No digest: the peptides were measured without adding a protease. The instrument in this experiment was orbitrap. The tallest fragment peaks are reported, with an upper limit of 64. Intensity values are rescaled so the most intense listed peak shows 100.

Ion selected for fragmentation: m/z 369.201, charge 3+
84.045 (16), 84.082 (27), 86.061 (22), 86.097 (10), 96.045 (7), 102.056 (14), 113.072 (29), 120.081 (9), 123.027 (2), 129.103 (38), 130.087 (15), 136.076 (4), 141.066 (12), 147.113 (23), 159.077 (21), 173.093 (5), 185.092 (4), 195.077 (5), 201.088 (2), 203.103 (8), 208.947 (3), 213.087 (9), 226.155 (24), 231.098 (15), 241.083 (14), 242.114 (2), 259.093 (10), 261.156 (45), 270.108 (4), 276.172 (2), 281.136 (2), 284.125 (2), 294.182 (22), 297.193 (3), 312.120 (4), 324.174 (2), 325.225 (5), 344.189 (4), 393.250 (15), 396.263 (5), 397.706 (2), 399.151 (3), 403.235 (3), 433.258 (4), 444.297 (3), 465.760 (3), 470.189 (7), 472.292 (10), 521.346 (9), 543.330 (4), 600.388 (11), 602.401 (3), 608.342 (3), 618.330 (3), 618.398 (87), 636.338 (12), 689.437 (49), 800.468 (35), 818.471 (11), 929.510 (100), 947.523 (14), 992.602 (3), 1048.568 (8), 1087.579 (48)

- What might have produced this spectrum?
  GTEEAPKVFK
Assignment confidence: 0.99

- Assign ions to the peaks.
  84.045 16 immonium E-18
84.082 27 immonium K-17
86.061 22 none
86.097 10 none
96.045 7 none
102.056 14 immonium E
113.072 29 none
120.081 9 immonium F
123.027 2 none
129.103 38 y1-18
130.087 15 y1-17
136.076 4 none
141.066 12 b2-18
147.113 23 y1
159.077 21 b2
173.093 5 int(EA-28)
185.092 4 none
195.077 5 none
201.088 2 int(EA)
203.103 8 int(TE-28)
208.947 3 none
213.087 9 int(TE-18)
226.155 24 int(PK)
231.098 15 int(TE)
241.083 14 int(EE-18)
242.114 2 none
259.093 10 int(EE)
261.156 45 none
270.108 4 b3-18
276.172 2 y2-18
281.136 2 none
284.125 2 none
294.182 22 y2
297.193 3 int(APK)
312.120 4 none
324.174 2 none
325.225 5 int(PKV)
344.189 4 none
393.250 15 y3
396.263 5 int(APKV)
397.706 2 b8-18^2+
399.151 3 b4-18
403.235 3 none
433.258 4 none
444.297 3 none
465.760 3 none
470.189 7 b5-18
472.292 10 int(PKVF)
521.346 9 y4
543.330 4 none
600.388 11 none
602.401 3 none
608.342 3 none
618.330 3 none
618.398 87 y5
636.338 12 none
689.437 49 y6
800.468 35 y7-18
818.471 11 y7
929.510 100 y8-18
947.523 14 y8
992.602 3 none
1048.568 8 y9
1087.579 48 none

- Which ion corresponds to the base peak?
  The peak at m/z 929.510 is y8-18: the last 8 residues (EEAPKVFK), charge 1+ after loss of water.

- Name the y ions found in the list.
  y1, y2, y3, y4, y5, y6, y7, y8 and y9.